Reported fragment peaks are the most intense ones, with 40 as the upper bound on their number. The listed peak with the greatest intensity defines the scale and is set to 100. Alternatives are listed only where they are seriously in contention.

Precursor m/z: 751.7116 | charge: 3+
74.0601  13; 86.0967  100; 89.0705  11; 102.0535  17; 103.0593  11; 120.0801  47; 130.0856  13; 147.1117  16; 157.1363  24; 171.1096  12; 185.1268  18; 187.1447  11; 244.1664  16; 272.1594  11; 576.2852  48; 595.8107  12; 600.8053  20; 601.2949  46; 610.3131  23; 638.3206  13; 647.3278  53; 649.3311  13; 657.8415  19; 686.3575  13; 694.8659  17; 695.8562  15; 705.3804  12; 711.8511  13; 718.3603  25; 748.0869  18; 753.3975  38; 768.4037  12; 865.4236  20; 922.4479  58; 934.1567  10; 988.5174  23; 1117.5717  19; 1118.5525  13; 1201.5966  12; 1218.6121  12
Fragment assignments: 74.0601 = y1^2 | 86.0967 = immonium L/I | 120.0801 = immonium F | 130.0856 = y1-17 | 147.1117 = y1 | 157.1363 = a2 | 185.1268 = b2 | 244.1664 = y2 | 272.1594 = internal-TLG | 576.2852 = y6 | 600.8053 = b12-18^2 | 601.2949 = b12-17^2 | 647.3278 = y7 | 657.8415 = b13-17^2 | 686.3575 = b14-17^2 | 694.8659 = b14^2 | 718.3603 = y8 | 768.4037 = b15^2 | 865.4236 = y9 | 922.4479 = y10 | 988.5174 = b10 | 1117.5717 = b11 | 1118.5525 = y12-18 | 1201.5966 = b12-17 | 1218.6121 = b12
Leading candidate: AIAQAHPDALETLGFAAGSMGPK, probability 0.99
Formula: C99H157N27O31S
Calculated mass: 2252.1260 Da
Error: -5.8 ppm
Explained intensity: 75%
Cleavages seen: 11 of 22
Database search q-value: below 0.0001
From protein: Carbamate kinase (arcC, Q88P54)
Species: Pseudomonas putida

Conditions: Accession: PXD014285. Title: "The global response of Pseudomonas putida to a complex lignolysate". organism=Pseudomonas putida KT2440. Cell pellet proteins extracted, quantified by BioRad DC assay, reduced, alkylated, trypsin digested; 20 ug peptides analysed on Agilent 1290 UHPLC coupled to 6550 iFunnel Q-TOF. Conditions of this sample: strain: KT2440; material: cell pellet; time: 10 hours. Protein cleavage by trypsin. Data acquired on 6550 iFunnel Q-TOF LC/MS.